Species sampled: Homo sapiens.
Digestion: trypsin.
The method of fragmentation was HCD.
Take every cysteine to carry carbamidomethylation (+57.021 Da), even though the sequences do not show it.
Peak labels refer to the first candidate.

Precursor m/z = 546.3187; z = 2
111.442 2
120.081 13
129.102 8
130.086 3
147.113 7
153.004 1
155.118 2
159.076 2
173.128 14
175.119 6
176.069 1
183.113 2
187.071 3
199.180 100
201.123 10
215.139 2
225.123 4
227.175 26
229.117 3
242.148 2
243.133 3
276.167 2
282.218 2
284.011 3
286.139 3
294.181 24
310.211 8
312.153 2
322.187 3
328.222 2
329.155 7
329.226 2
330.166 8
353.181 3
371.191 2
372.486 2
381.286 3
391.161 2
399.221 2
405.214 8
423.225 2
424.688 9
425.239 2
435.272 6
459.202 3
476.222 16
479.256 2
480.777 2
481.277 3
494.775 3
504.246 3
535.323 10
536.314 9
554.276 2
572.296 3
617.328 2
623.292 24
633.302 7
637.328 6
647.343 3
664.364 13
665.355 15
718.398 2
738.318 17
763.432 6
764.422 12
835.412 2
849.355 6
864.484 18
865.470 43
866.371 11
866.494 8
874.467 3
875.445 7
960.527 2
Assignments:
147.113,y1
294.181,y2
423.225,y3
536.314,y4
665.355,y5
764.422,y6
865.470,y7
227.175,b2
328.222,b3
129.102,y1-H2O
130.086,y1-NH3
405.214,y3-H2O
647.343,y5-H2O
960.527,y8-H2O
480.777,y8-H2O²⁺
310.211,b3-H2O
199.180,a2
173.128,internal-TV-CO
183.113,internal-TV-H2O
201.123,internal-TV
215.139,internal-LT
225.123,internal-EL-H2O
229.117,internal-VE
243.133,internal-EL
330.166,internal-TVE
120.081,imm. F
Ranking:
- LLTVELQ[+0.9840]FK, probability 99%
Mods: deamidation on Q7
Molecular formula: C52H86N10O15
Error: -4.2 ppm
Share of listed intensity explained: 57%
Bonds covered: 7 of 8
From protein: Mucolipin-3 (MCOLN3, Q8TDD5)
Residues: 213-221
Observed mass: 1090.623 Da
Order not shown by the fragments: none